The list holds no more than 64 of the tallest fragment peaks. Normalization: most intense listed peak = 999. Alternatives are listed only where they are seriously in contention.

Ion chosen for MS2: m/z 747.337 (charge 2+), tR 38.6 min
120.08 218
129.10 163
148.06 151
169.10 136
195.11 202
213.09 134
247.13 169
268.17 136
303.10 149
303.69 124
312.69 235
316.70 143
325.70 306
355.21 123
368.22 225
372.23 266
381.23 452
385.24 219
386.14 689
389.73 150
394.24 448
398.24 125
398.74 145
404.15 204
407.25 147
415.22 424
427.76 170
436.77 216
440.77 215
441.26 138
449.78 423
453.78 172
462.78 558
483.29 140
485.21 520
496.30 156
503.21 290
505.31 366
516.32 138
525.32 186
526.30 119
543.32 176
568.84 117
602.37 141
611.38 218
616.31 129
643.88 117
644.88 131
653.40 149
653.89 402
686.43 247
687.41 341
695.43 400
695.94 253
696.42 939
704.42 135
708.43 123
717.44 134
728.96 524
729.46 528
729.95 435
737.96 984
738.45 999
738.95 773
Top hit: [+42.0106]-METVISSDSSPAVE 0.99
PTMs: acetylation on the N-terminus; Calculated mass: 1492.6603 Da; Matched intensity: 15%; From protein: 5'-AMP-activated protein kinase subunit gamma-1 (PRKAG1, P54619); Location: 1-14; Species: Homo sapiens; Neutral mass: 1492.659 Da; Stretches of unproven order: M1-E2, S6-S10, P11-A12
Annotation: 148.06 is y1, 247.13 is y2, 303.10 is b2, 386.14 is b3-H2O, 404.15 is b3, 415.22 is y4, 485.21 is b4-H2O, 503.21 is b4, 616.31 is b5

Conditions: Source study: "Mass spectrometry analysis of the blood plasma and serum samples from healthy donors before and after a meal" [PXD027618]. The sample derives from Homo sapiens. Serum mixed with guanidine hydrochloride; peptides separated from proteins by 10 kDa ultrafiltration; desalted on C18 SPE; nano-LC-MS/MS on Q Exactive HF, label-free. Conditions of this sample: material: blood serum; clinical group: healthy; extract: endogenous peptides (below 10 kDa ultrafiltrate, C18 desalted). Digestion: none; peptides measured without protease treatment. The measurements were made on Q Exactive HF.